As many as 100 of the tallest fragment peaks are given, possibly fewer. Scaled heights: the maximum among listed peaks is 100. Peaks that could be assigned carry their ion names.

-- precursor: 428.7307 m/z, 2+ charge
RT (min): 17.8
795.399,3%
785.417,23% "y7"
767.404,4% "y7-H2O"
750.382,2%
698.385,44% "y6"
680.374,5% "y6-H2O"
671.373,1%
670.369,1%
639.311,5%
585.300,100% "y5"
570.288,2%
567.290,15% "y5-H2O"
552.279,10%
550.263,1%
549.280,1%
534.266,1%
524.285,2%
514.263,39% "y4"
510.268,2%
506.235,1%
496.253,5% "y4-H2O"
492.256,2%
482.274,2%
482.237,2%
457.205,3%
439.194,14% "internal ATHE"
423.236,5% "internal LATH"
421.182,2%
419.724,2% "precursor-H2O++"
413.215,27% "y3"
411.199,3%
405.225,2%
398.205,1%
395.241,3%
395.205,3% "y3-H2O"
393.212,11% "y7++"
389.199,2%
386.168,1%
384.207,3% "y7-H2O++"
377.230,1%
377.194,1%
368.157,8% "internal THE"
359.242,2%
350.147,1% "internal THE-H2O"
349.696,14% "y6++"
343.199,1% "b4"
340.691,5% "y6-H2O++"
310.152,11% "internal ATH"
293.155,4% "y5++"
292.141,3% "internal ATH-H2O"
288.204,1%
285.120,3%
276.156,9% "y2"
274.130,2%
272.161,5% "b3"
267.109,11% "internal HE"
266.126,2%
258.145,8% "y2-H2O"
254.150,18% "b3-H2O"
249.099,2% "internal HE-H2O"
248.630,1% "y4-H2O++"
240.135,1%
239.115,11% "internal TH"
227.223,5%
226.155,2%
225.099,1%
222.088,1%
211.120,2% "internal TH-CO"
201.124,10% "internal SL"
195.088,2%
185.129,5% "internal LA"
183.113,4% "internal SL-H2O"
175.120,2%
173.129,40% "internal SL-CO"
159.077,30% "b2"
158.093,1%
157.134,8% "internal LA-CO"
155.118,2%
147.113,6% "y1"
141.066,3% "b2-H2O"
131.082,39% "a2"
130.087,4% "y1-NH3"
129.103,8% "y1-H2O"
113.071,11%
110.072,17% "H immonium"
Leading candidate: ASLATHEK [99%]
Calculated monoisotopic mass: 855.4450 Da | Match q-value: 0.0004 | Peptide ends: one end was not made by the enzyme

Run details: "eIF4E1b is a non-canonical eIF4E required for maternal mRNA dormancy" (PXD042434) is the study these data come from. Derived from Danio rerio. Protease for the digest: trypsin. Fragmentation was carried out by HCD.